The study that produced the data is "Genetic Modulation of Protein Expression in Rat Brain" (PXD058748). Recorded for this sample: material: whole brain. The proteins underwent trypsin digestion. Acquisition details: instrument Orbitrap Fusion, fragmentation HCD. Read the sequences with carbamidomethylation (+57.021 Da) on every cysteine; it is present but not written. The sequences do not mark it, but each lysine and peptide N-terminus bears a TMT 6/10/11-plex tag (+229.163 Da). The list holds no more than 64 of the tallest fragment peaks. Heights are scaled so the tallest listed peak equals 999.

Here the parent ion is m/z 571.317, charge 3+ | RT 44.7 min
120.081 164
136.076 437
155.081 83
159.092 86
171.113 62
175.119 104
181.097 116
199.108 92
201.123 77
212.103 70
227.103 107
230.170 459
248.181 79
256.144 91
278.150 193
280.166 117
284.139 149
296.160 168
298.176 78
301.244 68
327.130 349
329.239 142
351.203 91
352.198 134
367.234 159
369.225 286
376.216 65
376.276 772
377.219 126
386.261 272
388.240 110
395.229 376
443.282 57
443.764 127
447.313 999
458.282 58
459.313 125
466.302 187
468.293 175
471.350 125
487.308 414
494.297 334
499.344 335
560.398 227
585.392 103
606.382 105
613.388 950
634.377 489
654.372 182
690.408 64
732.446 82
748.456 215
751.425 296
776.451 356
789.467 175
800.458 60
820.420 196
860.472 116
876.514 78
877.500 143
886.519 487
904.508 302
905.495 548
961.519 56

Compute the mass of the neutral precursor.
The expression (m/z − 1.00728) × 3 evaluates to 1710.929 Da.

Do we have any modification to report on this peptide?
Nope.

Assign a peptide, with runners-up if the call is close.
TGVFPETPWVPPR - 99%

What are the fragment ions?
175.12 y_1 | 369.23 y_3 | 468.29 y_4 | 654.37 y_5 | 751.43 y_6 | 376.22 y_6++ | 388.24 b_2 | 487.31 b_3 | 634.38 b_4 | 860.47 b_6 | 961.52 b_7 | 352.20 y_3-NH3 | 459.31 a_3 | 606.38 a_4 | 120.08 imm(F) | 159.09 imm(W) | 230.17 intact tag